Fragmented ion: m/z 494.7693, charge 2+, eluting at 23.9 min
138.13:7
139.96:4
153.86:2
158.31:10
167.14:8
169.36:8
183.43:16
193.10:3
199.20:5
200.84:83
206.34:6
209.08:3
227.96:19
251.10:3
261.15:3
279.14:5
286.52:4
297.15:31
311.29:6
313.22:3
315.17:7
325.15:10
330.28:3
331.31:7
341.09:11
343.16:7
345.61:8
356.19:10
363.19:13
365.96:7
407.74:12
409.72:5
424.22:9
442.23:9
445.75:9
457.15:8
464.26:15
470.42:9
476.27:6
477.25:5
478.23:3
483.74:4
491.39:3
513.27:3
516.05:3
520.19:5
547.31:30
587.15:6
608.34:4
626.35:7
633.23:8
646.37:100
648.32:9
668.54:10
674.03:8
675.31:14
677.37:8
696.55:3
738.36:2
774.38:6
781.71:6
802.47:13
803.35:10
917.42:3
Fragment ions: 315.17 [a4], 325.15 [b4-H2O], 343.16 [b4], 363.19 [y3], 424.22 [b5-H2O], 442.23 [b5], 476.27 [y4], 513.27 [b6], 547.31 [y5], 608.34 [b7-H2O], 626.35 [b7], 646.37 [y6], 802.47 [y8]
Leading candidate: ADGVVAISQ[+0.9840]K (prob. 98%)
PTMs: deamidation on Q9 | Chemical formula: C42H73N11O16 | Calculated monoisotopic mass: 987.5237 Da | Precursor mass error: +0.4 ppm | Explained intensity: 33% | Bond coverage: 5 of 9

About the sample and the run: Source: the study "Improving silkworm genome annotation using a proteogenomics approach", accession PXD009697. The sample analysed here came from Bombyx mori. The protease here was trypsin. Data were collected on LTQ Orbitrap.